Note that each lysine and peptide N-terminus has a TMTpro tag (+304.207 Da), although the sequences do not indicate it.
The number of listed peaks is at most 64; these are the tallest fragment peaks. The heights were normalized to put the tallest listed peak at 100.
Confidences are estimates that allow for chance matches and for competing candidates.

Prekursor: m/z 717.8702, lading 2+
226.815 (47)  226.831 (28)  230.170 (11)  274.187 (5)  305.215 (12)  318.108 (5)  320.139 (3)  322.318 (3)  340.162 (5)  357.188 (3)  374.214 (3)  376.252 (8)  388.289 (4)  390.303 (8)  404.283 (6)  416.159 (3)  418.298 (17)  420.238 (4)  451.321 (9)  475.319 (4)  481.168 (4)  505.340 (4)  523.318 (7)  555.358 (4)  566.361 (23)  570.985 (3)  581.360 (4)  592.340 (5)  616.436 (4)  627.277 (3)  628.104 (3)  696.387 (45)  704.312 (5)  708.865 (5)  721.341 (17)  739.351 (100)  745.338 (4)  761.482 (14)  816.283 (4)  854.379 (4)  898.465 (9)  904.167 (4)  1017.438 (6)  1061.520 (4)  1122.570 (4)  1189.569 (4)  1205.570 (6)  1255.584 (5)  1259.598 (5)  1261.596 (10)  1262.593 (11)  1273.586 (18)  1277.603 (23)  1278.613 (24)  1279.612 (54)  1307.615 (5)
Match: IYDW[Oxidation]YQAR
Confidence in the match: highly likely, 90%
Error: -0.4 ppm
Matched intensity: 35%
Bond coverage: 5 of 7
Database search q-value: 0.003
Neutral mass: 1433.726 Da
Marked peaks: 374.214: y_3; 739.351: y_5; 854.379: y_6; 1017.438: y_7; 418.298: b_1; 581.360: b_2; 696.387: b_3; 898.465: b_4; 1061.520: b_5; 357.188: y_3-NH3; 390.303: a_1; 708.865: prec-H2O 2+; 481.168: int(YDW[Oxidation]); 305.215: intact tag

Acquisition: The protease used was trypsin. Spectrometer: Orbitrap Fusion Lumos.